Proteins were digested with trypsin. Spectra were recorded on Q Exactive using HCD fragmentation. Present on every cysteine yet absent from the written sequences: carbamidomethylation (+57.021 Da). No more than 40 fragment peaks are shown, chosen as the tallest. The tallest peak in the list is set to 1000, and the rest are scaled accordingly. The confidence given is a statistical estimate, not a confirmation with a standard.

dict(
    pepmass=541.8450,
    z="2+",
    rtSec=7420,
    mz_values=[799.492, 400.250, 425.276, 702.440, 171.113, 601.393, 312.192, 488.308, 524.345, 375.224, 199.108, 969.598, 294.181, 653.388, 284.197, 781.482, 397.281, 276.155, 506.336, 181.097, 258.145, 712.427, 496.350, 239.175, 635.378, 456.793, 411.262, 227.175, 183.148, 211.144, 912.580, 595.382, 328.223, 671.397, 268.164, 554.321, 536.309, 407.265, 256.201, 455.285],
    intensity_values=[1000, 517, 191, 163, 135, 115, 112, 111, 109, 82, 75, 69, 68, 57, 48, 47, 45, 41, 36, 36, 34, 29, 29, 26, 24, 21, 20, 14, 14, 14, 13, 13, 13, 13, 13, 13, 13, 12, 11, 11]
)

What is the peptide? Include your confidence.
* LGIPTILVEK (prob. 0.99)

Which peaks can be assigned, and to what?
276.155: y2
375.224: y3
488.308: y4
601.393: y5
702.440: y6
799.492: y7
400.250: y7(2+)
912.580: y8
456.793: y8(2+)
969.598: y9
171.113: b2
284.197: b3
595.382: b6
258.145: y2-H2O
781.482: y7-H2O
256.201: a3
181.097: PT-H2O internal
183.148: IP-CO internal
199.108: PT internal
211.144: IP internal
227.175: IL internal
268.164: GIP internal
294.181: IPT-H2O internal
312.192: IPT internal
328.223: TIL internal
425.276: IPTI internal
455.285: ILVE internal
524.345: PTILV internal
653.388: PTILVE internal

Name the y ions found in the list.
y2, y3, y4, y5, y6, y7, y8 and y9.